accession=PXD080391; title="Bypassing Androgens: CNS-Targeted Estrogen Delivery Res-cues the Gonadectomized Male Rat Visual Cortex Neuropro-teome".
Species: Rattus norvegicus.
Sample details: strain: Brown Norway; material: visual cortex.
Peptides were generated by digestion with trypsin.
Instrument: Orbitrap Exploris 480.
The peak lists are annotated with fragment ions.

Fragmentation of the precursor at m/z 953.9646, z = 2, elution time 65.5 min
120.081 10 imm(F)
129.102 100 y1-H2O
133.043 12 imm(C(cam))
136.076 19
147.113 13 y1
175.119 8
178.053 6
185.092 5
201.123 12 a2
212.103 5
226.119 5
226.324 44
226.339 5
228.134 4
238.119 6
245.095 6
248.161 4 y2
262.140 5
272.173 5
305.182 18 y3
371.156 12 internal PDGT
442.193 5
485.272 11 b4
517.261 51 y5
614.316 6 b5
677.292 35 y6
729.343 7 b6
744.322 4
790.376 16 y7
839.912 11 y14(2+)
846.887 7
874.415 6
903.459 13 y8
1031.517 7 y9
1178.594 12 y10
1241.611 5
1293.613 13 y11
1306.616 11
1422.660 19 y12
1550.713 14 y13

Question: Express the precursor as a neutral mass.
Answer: 1905.915 Da; that is (m/z − 1.00728) times 2.

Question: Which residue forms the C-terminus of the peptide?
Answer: K, that is, lysine.

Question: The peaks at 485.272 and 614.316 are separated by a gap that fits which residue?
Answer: Gap of 129.044 observed, consistent with residue mass 129.043 for glutamate (E).

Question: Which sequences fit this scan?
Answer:
- DLKQEDFQLLC[+57.0215]PDGTK [very strong, 99%]

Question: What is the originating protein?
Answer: Serotransferrin (Tf, P12346), residues 572 to 587; it is shared, with other genes numbering 1.

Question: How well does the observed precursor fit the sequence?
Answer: Referenced to the computed m/z of 953.9644, the error is +0.2 ppm.